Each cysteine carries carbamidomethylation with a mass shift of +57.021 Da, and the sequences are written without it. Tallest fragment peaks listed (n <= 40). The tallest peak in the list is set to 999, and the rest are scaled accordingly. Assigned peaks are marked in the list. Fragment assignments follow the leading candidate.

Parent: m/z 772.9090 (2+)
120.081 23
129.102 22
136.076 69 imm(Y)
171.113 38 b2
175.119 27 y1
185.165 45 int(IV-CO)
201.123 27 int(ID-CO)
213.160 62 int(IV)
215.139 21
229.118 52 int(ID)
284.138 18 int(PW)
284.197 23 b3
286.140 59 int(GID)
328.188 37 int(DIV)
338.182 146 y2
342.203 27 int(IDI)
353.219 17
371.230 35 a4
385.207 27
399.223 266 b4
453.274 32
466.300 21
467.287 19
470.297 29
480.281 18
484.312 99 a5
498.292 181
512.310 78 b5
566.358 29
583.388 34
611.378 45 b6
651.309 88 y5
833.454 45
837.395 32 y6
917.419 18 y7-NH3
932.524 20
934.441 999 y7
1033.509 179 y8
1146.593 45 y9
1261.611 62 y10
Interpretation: LGIDIVPWPTDYR, 0.99
Modified residues: none; Molecular formula: C73H109N17O20; Calculated monoisotopic mass: 1543.8035 Da; Explained intensity: 83%; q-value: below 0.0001; Precursor neutral mass: 1543.803 Da; Residues whose order the peaks leave open: L1-G2, P9-D11

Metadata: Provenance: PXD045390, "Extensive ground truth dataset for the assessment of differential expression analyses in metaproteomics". The peptides come from proteins digested with trypsin. Instrument: Orbitrap Exploris 480; fragmentation: HCD.